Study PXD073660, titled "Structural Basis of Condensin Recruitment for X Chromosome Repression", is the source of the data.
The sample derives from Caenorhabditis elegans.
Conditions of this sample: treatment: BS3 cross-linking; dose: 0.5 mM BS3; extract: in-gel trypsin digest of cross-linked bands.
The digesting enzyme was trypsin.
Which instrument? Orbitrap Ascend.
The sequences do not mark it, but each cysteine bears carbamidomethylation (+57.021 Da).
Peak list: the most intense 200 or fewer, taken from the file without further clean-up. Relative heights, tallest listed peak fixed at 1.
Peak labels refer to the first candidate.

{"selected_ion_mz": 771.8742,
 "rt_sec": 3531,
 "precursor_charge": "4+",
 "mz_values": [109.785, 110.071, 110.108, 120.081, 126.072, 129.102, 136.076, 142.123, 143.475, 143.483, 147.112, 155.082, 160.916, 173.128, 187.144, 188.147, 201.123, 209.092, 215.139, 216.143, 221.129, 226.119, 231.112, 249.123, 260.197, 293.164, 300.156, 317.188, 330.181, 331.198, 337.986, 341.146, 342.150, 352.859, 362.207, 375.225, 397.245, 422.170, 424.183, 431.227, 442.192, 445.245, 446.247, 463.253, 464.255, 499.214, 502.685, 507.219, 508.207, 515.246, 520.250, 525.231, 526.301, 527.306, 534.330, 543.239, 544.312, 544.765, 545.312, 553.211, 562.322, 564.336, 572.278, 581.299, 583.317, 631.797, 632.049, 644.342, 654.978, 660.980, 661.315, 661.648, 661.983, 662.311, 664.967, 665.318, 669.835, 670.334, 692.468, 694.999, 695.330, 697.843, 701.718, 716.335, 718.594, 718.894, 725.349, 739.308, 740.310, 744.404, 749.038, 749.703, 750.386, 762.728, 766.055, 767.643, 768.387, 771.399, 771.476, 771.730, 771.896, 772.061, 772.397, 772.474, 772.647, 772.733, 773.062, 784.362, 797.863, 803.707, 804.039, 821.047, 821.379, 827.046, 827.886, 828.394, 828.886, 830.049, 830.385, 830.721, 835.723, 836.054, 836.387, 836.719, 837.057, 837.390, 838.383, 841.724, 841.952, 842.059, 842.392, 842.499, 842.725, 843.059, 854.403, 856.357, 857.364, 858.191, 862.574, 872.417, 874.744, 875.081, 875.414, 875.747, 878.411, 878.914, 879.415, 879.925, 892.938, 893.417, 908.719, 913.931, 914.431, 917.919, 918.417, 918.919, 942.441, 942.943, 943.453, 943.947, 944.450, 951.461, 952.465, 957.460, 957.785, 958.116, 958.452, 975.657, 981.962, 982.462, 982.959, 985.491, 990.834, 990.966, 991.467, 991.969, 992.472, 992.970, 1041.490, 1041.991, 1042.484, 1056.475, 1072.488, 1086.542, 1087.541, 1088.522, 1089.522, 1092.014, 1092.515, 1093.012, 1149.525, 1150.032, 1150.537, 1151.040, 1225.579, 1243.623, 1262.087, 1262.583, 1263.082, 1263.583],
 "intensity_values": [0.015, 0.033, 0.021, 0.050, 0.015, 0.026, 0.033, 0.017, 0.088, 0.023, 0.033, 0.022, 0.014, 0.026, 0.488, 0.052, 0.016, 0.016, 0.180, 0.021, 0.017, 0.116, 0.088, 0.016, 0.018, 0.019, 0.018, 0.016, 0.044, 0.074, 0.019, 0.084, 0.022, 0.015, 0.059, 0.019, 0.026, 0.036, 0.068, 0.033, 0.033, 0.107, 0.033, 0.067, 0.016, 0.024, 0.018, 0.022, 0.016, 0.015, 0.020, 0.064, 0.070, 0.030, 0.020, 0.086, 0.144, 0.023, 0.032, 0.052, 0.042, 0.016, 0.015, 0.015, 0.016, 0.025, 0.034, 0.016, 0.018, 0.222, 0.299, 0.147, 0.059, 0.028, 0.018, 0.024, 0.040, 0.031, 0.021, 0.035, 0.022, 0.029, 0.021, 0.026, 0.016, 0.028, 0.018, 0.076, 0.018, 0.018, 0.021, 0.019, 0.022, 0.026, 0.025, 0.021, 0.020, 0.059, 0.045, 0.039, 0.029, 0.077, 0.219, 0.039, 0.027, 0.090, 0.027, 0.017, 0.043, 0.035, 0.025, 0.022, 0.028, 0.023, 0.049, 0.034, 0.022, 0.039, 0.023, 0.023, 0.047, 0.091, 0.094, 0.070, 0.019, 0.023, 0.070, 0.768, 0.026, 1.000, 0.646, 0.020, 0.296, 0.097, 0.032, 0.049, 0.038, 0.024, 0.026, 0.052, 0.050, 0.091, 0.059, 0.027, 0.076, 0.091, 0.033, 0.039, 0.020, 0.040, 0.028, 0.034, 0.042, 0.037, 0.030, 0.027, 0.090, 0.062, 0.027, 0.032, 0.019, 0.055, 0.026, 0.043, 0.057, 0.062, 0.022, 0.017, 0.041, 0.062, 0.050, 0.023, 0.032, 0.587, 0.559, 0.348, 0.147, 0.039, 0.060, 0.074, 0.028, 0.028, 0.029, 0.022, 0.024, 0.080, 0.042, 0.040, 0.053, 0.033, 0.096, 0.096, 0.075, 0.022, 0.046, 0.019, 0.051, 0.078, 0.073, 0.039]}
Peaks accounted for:
147.112 → y1
422.170 → y3
553.211 → y4
739.308 → y6
838.383 → y7
951.461 → y8
1088.522 → y9
544.765 → y9++
1225.579 → y10
669.835 → y11++
827.886 → y14++
878.411 → y15++
913.931 → y16++
942.441 → y17++
990.966 → y18++
660.980 → y18+++
1041.490 → y19++
1092.014 → y20++
1149.525 → y21++
1262.087 → y23++
841.724 → y23+++
874.744 → y24+++
957.460 → y26+++
215.139 → b2
362.207 → b3
463.253 → b4
562.322 → b5
749.703 → b21+++
129.102 → y1-H2O
981.962 → y18-H2O++
982.462 → y18-NH3++
445.245 → b4-H2O
544.312 → b5-H2O
985.491 → b9-H2O
1086.542 → b10-H2O
187.144 → a2
534.330 → a5
155.082 → int(PG)
173.128 → int(TV-CO)
201.123 → int(TV)
221.129 → int(FT-CO)
226.119 → int(PQ)
231.112 → int(FT-H2O)
249.123 → int(FT)
300.156 → int(TTP)
341.146 → int(PQD)
442.192 → int(PQDT)
543.239 → int(PQDTT)
110.071 → imm. H
120.081 → imm. F
188.147 → a2 M+1
216.143 → b2 M+1
342.150 → int(PQD) M+1
446.247 → b4-H2O M+1
464.255 → b4 M+1
545.312 → b5-H2O M+1
661.315 → y18+++ M+1
661.648 → y18+++ M+2
661.983 → y18+++ M+3
670.334 → y11++ M+1
740.310 → y6 M+1
828.394 → y14++ M+1
842.059 → y23+++ M+1
842.392 → y23+++ M+2
842.725 → y23+++ M+3
875.081 → y24+++ M+1
875.414 → y24+++ M+2
875.747 → y24+++ M+3
878.914 → y15++ M+1
879.415 → y15++ M+2
914.431 → y16++ M+1
942.943 → y17++ M+1
943.453 → y17++ M+2
943.947 → y17++ M+3
952.465 → y8 M+1
982.959 → y18-NH3++ M+1
991.467 → y18++ M+1
991.969 → y18++ M+2
992.472 → y18++ M+3
1041.991 → y19++ M+1
1042.484 → y19++ M+2
1087.541 → b10-H2O M+1
1089.522 → y9 M+1
1092.515 → y20++ M+1
1093.012 → y20++ M+2
1150.032 → y21++ M+1
1150.537 → y21++ M+2
1151.040 → y21++ M+3
1262.583 → y23++ M+1
1263.082 → y23++ M+2
1263.583 → y23++ M+3
Candidate: TIFTVPQDTTPGATSNDLHHLVSVMCDK - 0.99
Intensity explained: 72%; Backbone bonds with an ion: 21 of 27; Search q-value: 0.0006; Protein: Condensin complex subunit 1 (dpy-28, Q9U2M1); Position in protein: 1085-1112; Taxon: Caenorhabditis elegans; Neutral mass: 3083.468 Da; Order not shown by the fragments: T1-I2, P6-Q7, S15-D17, S23-V24, C26-D27